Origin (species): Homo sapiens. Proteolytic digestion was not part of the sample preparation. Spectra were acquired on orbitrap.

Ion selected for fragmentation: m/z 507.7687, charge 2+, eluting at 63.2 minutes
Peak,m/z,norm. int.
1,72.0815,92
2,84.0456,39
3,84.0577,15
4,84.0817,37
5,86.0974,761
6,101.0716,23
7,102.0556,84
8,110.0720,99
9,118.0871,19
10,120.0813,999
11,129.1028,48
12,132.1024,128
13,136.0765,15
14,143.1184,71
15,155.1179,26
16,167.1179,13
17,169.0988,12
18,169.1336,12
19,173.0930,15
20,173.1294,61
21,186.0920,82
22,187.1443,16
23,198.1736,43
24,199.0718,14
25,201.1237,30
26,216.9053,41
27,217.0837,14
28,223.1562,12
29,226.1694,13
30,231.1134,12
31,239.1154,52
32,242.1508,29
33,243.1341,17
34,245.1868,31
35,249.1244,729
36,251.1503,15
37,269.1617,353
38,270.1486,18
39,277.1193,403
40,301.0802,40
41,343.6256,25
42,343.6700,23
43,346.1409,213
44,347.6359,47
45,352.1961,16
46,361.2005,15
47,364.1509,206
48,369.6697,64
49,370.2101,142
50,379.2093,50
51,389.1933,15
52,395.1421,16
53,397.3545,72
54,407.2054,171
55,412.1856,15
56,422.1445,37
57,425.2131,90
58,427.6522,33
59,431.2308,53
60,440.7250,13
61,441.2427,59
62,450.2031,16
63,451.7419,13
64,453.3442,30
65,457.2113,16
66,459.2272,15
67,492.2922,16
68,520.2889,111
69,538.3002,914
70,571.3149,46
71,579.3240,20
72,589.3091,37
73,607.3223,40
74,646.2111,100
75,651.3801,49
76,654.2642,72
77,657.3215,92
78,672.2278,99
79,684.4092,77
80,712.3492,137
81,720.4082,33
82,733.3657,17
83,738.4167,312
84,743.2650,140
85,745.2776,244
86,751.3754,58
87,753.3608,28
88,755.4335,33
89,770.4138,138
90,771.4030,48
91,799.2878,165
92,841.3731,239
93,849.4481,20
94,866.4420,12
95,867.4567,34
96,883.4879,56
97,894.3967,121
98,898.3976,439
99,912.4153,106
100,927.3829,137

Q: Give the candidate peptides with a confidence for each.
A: FESLPATHI
Match confidence: confident

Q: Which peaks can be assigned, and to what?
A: 84.05 -> imm. E-H2O, 86.10 -> imm. L/I, 102.06 -> imm. E, 110.07 -> imm. H, 120.08 -> imm. F, 132.10 -> y1, 169.10 -> internal-PA, 173.09 -> internal-AT, 173.13 -> internal-SL-CO, 199.07 -> internal-ES-H2O, 201.12 -> internal-SL, 217.08 -> internal-ES, 239.12 -> internal-TH, 249.12 -> a2, 251.15 -> y2-H2O, 269.16 -> y2, 277.12 -> b2, 346.14 -> b3-H2O, 352.20 -> y3-H2O, 364.15 -> b3, 370.21 -> y3, 407.21 -> internal-PATH, 441.24 -> y4, 459.23 -> b4-H2O, 520.29 -> y5-H2O, 538.30 -> y5, 651.38 -> y6, 720.41 -> y7-H2O, 738.42 -> y7, 849.45 -> y8-H2O, 867.46 -> y8

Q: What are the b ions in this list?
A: b2 and b3.

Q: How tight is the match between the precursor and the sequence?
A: Computed m/z 507.7664, giving +4.6 ppm error.

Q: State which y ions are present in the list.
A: y1, y2, y3, y4, y5, y6, y7 and y8.